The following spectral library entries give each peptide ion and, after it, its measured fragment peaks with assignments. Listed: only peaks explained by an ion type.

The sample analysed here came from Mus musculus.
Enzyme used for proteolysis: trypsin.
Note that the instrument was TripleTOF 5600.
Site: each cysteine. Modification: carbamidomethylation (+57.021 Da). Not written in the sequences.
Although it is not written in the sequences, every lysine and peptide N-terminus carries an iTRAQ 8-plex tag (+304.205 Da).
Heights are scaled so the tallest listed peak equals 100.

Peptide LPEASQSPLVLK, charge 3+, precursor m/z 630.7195
#1 298.1403 = 8 "int(PEA)"
#2 298.1732 = 3 "int(SPL)"
#3 305.2119 = 25 "tag ion"
#4 390.2975 = 7 "a1"
#5 418.2939 = 100 "b1"
#6 451.3151 = 65 "y1"
#7 564.4009 = 28 "y2"
#8 644.3904 = 16 "b3"
#9 663.4584 = 9 "y3"
#10 715.4342 = 7 "b4"
#11 776.5501 = 5 "y4"
#12 802.4640 = 6 "b5"
#13 873.6118 = 14 "y5"
#14 999.5502 = 12 "b7-H2O"
#15 1000.5231 = 4 "b7-NH3"
Confidence in the match: almost certain, 99%

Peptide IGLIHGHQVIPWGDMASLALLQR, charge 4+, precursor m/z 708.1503
#1 110.0715 = 29 "immonium H"
#2 175.1216 = 29 "y1"
#3 256.1464 = 37 "int(PW-CO)"
#4 272.1617 = 30 "int(ASL)"
#5 284.1383 = 46 "int(PW)"
#6 323.1479 = 15 "int(GHQ)"
#7 399.2338 = 21 "y3-NH3"
#8 416.2652 = 13 "y3"
#9 418.2972 = 33 "b1"
#10 456.1906 = 55 "int(PWGD)"
#11 529.3448 = 43 "y4"
#12 580.8430 = 56 "b8++"
#13 588.3949 = 53 "b3"
#14 600.3808 = 74 "y5"
#15 630.3842 = 35 "b9++"
#16 701.4864 = 41 "b4"
#17 713.4796 = 16 "y6"
#18 800.4938 = 100 "y7"
#19 871.5341 = 42 "y8"
#20 914.5098 = 17 "b14++"
#21 1002.5817 = 19 "y9"
#22 1032.6117 = 34 "b7"
#23 1344.8314 = 19 "a10"
#24 1372.8323 = 28 "b10"
Confidence in the match: almost certain, 99%

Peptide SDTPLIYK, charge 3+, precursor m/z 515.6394
#1 136.0764 = 54 "immonium Y"
#2 183.1493 = 15 "int(PL-CO)"
#3 211.1443 = 8 "int(PL)"
#4 305.2098 = 19 "tag ion"
#5 392.2407 = 17 "b1"
#6 451.3156 = 89 "y1"
#7 507.2678 = 95 "b2"
#8 580.3199 = 8 "a3"
#9 590.3072 = 76 "b3-H2O"
#10 608.3167 = 100 "b3"
#11 614.3797 = 65 "y2"
#12 705.3758 = 11 "b4"
#13 727.4607 = 20 "y3"
#14 790.4586 = 32 "a5"
#15 818.4525 = 60 "b5"
Confidence in the match: almost certain, 99%

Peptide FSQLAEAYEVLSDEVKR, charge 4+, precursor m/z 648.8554
#1 136.0739 = 93 "immonium Y"
#2 201.1225 = 18 "int(LS)"
#3 207.1112 = 32 "int(AY-CO)"
#4 235.1089 = 35 "int(AY)"
#5 265.1174 = 22 "int(YE-CO)"
#6 293.1151 = 36 "int(YE)"
#7 364.1523 = 13 "int(EAY)"
#8 452.2726 = 68 "b1"
#9 519.3040 = 13 "y6++"
#10 521.3015 = 50 "b2-H2O"
#11 539.3135 = 22 "b2"
#12 639.3761 = 30 "a3"
#13 667.3661 = 100 "b3"
#14 689.8911 = 19 "y9++"
#15 771.4249 = 13 "y10++"
#16 780.4625 = 38 "b4"
#17 835.5293 = 14 "y4"
#18 851.4878 = 22 "b5"
#19 871.4803 = 11 "y12++"
#20 950.5574 = 14 "y5"
#21 963.5228 = 13 "y14++"
#22 980.5365 = 38 "b6"
#23 1037.5977 = 26 "y6"
#24 1051.5593 = 13 "b7"
#25 1150.6759 = 35 "y7"
#26 1249.7361 = 32 "y8"
Confidence in the match: almost certain, 99%

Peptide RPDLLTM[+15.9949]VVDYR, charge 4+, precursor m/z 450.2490
#1 136.0768 = 15 "immonium Y"
#2 158.0908 = 16 "y1-NH3"
#3 175.1193 = 35 "y1"
#4 321.1562 = 13 "y2-NH3"
#5 338.1840 = 100 "y2"
#6 453.2047 = 18 "y3"
#7 552.2800 = 14 "y4"
#8 651.3569 = 15 "y5"
#9 656.3540 = 11 "b3-NH3"
#10 673.3900 = 99 "b3"
#11 786.4781 = 28 "b4"
#12 899.5532 = 9 "b5"
#13 982.6008 = 44 "b6-H2O"
#14 1129.6329 = 10 "b7-H2O"
Confidence in the match: almost certain, 99%

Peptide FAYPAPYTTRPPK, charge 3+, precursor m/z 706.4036
#1 136.0728 = 39 "immonium Y"
#2 305.2128 = 38 "tag ion"
#3 323.2199 = 51 "y3++"
#4 332.1625 = 28 "int(AYP)"
#5 424.2888 = 51 "a1"
#6 451.3189 = 42 "y1"
#7 452.2779 = 88 "b1"
#8 523.3276 = 54 "b2"
#9 645.4124 = 58 "y3"
#10 658.3749 = 48 "a3"
#11 686.3808 = 73 "b3"
#12 854.4750 = 19 "b5"
#13 1263.7440 = 100 "y8"
#14 1334.7781 = 32 "y9"
#15 1431.8143 = 58 "y10"
Confidence in the match: almost certain, 99%